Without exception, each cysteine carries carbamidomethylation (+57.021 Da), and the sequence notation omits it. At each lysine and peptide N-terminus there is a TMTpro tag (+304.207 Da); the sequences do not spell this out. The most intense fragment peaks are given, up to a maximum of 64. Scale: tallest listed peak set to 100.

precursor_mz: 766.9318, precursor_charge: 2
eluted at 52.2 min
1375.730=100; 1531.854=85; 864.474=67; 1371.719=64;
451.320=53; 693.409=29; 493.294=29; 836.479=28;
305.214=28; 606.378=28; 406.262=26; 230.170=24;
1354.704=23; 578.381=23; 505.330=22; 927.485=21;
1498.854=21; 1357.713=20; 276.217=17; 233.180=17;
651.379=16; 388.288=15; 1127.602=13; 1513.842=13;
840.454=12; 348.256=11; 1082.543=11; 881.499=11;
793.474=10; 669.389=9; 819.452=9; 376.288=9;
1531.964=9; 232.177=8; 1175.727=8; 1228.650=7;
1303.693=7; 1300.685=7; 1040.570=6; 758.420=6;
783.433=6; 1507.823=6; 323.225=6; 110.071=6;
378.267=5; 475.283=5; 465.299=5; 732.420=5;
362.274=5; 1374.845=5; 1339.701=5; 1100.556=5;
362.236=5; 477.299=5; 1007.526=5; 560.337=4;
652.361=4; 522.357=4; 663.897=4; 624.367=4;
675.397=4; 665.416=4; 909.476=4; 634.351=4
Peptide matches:
1) TSISGNW[Dioxidation]K [0.90]
PTMs: dioxidation on W7 | Theoretical neutral mass: 1531.8492 Da | Measured neutral mass: 1531.849 Da
Peaks accounted for:
864.47: b6
451.32: y1
693.41: b4
493.29: b2
836.48: a6
305.21: intact tag
606.38: b3
406.26: b1
578.38: a3
927.49: y5
651.38: y2-H2O
1127.60: y7
840.45: y4
1082.54: b7
669.39: y2
1040.57: y6
758.42: parent-NH3++
783.43: y3
378.27: a1
475.28: b2-H2O
465.30: a2
732.42: b5-H2O
652.36: y2-NH3
675.40: b4-H2O
665.42: a4
909.48: y5-H2O

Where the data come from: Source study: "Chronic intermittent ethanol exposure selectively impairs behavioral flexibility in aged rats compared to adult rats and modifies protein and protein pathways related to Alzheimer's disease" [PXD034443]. Sampled organism(s): Rattus norvegicus. Recorded for this sample: material: hippocampus; time: aged (70 weeks old at start); tmt mix: ethanol gavage and water gavage rats; fraction: 13. Protein cleavage by trypsin. Acquisition instrument: Q Exactive HF.